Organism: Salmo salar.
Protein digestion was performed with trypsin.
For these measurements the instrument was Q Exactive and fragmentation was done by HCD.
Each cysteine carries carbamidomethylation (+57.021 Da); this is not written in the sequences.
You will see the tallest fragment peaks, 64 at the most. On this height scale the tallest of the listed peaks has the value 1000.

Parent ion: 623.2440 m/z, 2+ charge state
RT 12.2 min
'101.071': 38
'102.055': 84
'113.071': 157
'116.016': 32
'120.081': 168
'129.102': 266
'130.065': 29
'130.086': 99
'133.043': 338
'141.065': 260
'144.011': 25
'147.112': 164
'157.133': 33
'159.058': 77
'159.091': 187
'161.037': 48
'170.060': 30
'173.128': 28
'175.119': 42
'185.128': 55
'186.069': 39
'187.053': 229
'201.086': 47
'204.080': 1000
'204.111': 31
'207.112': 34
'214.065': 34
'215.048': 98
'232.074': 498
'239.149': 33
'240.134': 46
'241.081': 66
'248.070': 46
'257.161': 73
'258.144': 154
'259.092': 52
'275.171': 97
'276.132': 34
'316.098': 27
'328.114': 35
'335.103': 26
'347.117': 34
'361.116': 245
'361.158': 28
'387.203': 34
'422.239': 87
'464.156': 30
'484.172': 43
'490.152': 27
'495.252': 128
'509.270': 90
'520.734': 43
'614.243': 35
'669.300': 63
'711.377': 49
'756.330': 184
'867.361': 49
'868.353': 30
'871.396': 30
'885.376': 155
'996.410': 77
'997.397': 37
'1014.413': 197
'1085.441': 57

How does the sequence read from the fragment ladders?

The precursor's neutral mass is 1244.473 Da, given m/z 623.2440 and charge 2+.

The y series goes from the C-terminus, and its starting value is water plus a proton (19.018):
y1 147.112: +128.094 = K
y2 275.171: +128.059 = Q
y3 422.239: +147.068 = F
y4 509.270: +87.031 = S
y5 669.300: +160.030 = C(+57.02)
y6 756.330: +87.030 = S
y7 885.376: +129.046 = E
y8 1014.413: +129.037 = E
y9 1085.441: +71.028 = A
Whole peptide (MH+) minus the last y ion: 160.04 = C(+57.02)

b-ion ladder, read starting at the N-terminus, from a single proton (1.007):
b2 232.074: +231.067 = a gap that fits A + C(+57.02) (order open)
b3 361.116: +129.042 = E
b4 490.152: +129.036 = E

The match is the peptide CAEESCSFQK. Its calculated mass is 1244.480 Da.

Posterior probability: 99%
Identified fragments: 147.112 [y1], 275.171 [y2], 422.239 [y3], 509.270 [y4], 669.300 [y5], 756.330 [y6], 885.376 [y7], 1014.413 [y8], 1085.441 [y9], 232.074 [b2], 361.116 [b3], 490.152 [b4], 129.102 [y1-H2O], 130.086 [y1-NH3], 257.161 [y2-H2O], 258.144 [y2-NH3], 867.361 [y7-H2O], 868.353 [y7-NH3], 996.410 [y8-H2O], 997.397 [y8-NH3], 214.065 [b2-H2O], 133.043 [a1], 204.080 [a2], 614.243 [p-H2O++], 201.086 [internal AE], 241.081 [internal EE-H2O], 248.070 [internal SC], 259.092 [internal EE], 276.132 [internal FQ], 335.103 [internal SCS], 101.071 [Q immonium], 102.055 [E immonium], 120.081 [F immonium]